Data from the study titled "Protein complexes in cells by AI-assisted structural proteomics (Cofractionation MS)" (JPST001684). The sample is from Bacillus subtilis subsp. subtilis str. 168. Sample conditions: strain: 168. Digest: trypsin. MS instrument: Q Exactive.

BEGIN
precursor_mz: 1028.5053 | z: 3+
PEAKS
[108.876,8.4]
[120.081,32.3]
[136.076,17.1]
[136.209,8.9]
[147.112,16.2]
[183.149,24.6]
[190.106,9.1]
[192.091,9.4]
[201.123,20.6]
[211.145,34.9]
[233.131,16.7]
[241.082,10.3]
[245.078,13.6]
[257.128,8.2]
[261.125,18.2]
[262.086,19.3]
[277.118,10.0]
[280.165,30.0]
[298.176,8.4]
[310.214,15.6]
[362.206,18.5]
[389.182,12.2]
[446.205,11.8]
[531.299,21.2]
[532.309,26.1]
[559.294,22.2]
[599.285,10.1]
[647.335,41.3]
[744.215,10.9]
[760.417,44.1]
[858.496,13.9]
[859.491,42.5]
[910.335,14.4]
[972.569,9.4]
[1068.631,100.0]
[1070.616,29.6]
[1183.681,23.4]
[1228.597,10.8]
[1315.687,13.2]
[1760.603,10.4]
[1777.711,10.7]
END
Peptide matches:
  ALM(ox)NLGFDPYFEEEDINPIVLN(deam)GLNTK [strong]
Mods: oxidation on M3 and deamidation on N22
Calculated monoisotopic mass: 3082.4845 Da
Explained intensity: 42%
Protein's organism: Bacillus subtilis
Order not fixed by the main ion series: A1-N4, G6-I16, N17-P18, G23-L24, N25-T26
Identified fragments: Imm-F = 120.081 | Imm-Y = 136.076 | y1 = 147.112 | internal-PIV = 310.214 | y3 = 362.206 | b4 = 446.205 | a5 = 531.299 | y5 = 532.309 | b5 = 559.294 | b6-NH3 = 599.285 | y6 = 647.335 | y7 = 760.417 | y8 = 859.491 | y9 = 972.569 | y11 = 1183.681